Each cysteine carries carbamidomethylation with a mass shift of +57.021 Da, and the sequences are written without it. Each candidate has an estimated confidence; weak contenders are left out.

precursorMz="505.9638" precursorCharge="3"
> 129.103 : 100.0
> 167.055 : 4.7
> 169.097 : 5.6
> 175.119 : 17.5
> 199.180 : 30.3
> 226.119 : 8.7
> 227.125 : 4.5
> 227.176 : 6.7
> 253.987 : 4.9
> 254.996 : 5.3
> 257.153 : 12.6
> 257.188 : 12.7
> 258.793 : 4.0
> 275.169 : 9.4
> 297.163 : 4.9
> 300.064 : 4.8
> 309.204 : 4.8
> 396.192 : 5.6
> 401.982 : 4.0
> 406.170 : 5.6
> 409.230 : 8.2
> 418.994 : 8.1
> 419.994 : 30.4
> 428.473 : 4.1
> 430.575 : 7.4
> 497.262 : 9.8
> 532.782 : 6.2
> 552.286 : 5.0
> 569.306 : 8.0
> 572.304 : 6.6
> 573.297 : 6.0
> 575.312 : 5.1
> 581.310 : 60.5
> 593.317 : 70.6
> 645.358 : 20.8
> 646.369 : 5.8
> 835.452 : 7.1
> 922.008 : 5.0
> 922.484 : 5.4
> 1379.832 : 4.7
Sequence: LIKPAASNKPSPHR (0.99)
Modified residues: none; Chemical formula: C67H114N22O18; Precursor error: +0.9 ppm; Explained intensity: 52%; Bonds covered: 9 of 13; Protein: Centrosomal protein of 162 kDa (Cep162, Q6ZQ06); Protein positions: 560-573; Observed mass: 1514.870 Da; Residues whose order the peaks leave open: N8-K9, P10-S11, P12-H13
Annotated peaks:
> 129.103 : 100.0 (?)
> 167.055 : 4.7 (?)
> 169.097 : 5.6 (int(PA))
> 175.119 : 17.5 (y1)
> 199.180 : 30.3 (a2)
> 226.119 : 8.7 (?)
> 227.125 : 4.5 (?)
> 227.176 : 6.7 (b2)
> 253.987 : 4.9 (?)
> 254.996 : 5.3 (?)
> 257.153 : 12.6 (?)
> 257.188 : 12.7 (?)
> 258.793 : 4.0 (?)
> 275.169 : 9.4 (?)
> 297.163 : 4.9 (y5++)
> 300.064 : 4.8 (?)
> 309.204 : 4.8 (?)
> 396.192 : 5.6 (?)
> 401.982 : 4.0 (?)
> 406.170 : 5.6 (?)
> 409.230 : 8.2 (y3)
> 418.994 : 8.1 (?)
> 419.994 : 30.4 (?)
> 428.473 : 4.1 (?)
> 430.575 : 7.4 (y12+++)
> 497.262 : 9.8 (y9++)
> 532.782 : 6.2 (y10++)
> 552.286 : 5.0 (?)
> 569.306 : 8.0 (int(PAASNK))
> 572.304 : 6.6 (y11-H2O++)
> 573.297 : 6.0 (?)
> 575.312 : 5.1 (y5-H2O)
> 581.310 : 60.5 (y11++)
> 593.317 : 70.6 (y5)
> 645.358 : 20.8 (y12++)
> 646.369 : 5.8 (?)
> 835.452 : 7.1 (y7)
> 922.008 : 5.0 (?)
> 922.484 : 5.4 (y8)
> 1379.832 : 4.7 (?)

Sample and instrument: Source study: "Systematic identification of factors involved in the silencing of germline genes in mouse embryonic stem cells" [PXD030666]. The sample under study is from Mus musculus. Sample details: material: embryonic stem cells; genotype: Usp7 knockout; treatment: anti-USP7 immunoprecipitation; extract: USP7 immunoprecipitate. Digestion: trypsin. Instrument for these spectra: Q Exactive Plus.